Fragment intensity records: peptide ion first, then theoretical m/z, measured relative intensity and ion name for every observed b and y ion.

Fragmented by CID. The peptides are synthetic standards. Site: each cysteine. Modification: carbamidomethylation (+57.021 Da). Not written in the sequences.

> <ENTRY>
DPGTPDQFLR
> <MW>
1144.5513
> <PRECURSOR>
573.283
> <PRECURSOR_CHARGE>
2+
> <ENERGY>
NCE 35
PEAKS
{775.41, 100} [y6]
{371.16, 37} [b4]
{388.21, 10} [y6²⁺]
{515.77, 7} [y9²⁺]
{563.33, 6} [y4]
{933.48, 6} [y8]
{213.09, 4} [b2]
{876.46, 4} [y7]
{270.11, 3} [b3]
{971.45, 2} [b9]
{435.27, 1} [y3]
{438.73, 1} [y7²⁺]
{467.24, 1} [y8²⁺]
{678.36, 1} [y5]

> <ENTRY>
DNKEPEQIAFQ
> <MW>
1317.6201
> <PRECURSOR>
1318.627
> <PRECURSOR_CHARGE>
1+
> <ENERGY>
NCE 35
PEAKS
{1203.60, 100} [y10]
{1172.56, 83} [b10]
{832.42, 68} [y7]
{954.45, 38} [b8]
{1025.49, 29} [b9]
{1089.56, 19} [y9]
{961.46, 9} [y8]
{841.37, 7} [b7]
{713.31, 5} [b6]
{487.21, 4} [b4]
{606.32, 3} [y5]
{478.27, 1} [y4]
{584.27, 1} [b5]

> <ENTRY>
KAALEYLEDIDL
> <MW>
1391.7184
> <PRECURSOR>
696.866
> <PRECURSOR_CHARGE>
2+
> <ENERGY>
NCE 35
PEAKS
{631.32, 100} [b11²⁺]
{1146.60, 64} [b10]
{573.81, 23} [b10²⁺]
{918.49, 23} [b8]
{1033.52, 23} [b9]
{789.45, 19} [b7]
{247.13, 18} [y2]
{513.30, 17} [b5]
{676.37, 13} [b6]
{517.26, 11} [b9²⁺]
{880.43, 10} [y7]
{1261.63, 9} [b11]
{604.28, 8} [y5]
{717.37, 6} [y6]
{384.26, 5} [b4]
{475.24, 5} [y4]
{1009.47, 3} [y8]
{360.21, 2} [y3]
{1122.56, 2} [y9]

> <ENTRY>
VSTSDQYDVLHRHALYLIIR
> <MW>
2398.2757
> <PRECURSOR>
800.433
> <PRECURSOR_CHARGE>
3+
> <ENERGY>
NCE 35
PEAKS
{1056.57, 100} [y17²⁺]
{752.47, 96} [y12²⁺]
{955.54, 88} [y15²⁺]
{1107.09, 87} [y18²⁺]
{1013.06, 69} [y16²⁺]
{891.51, 61} [y14²⁺]
{1108.52, 55} [b10]
{702.93, 52} [y11²⁺]
{1150.61, 49} [y19²⁺]
{646.39, 48} [y10²⁺]
{809.98, 34} [y13²⁺]
{861.56, 33} [y7]
{577.86, 30} [y9²⁺]
{790.52, 28} [y6]
{769.87, 24} [b13²⁺]
{677.43, 21} [y5]
{1113.09, 19} [b19²⁺]
{998.61, 18} [y8]
{1000.01, 15} [b17²⁺]
{701.34, 13} [b12²⁺]
{896.36, 10} [b8]
{499.81, 9} [y8²⁺]
{490.21, 7} [b5]
{514.37, 6} [y4]
{618.27, 6} [b6]
{1245.57, 6} [b11]
{375.19, 4} [b4]
{995.43, 4} [b9]
{257.69, 3} [y4²⁺]
{339.22, 3} [y5²⁺]
{401.29, 3} [y3]
{431.28, 3} [y7²⁺]
{805.39, 3} [b14²⁺]
{1401.68, 3} [b12]
{288.16, 1} [b3]
{781.34, 1} [b7]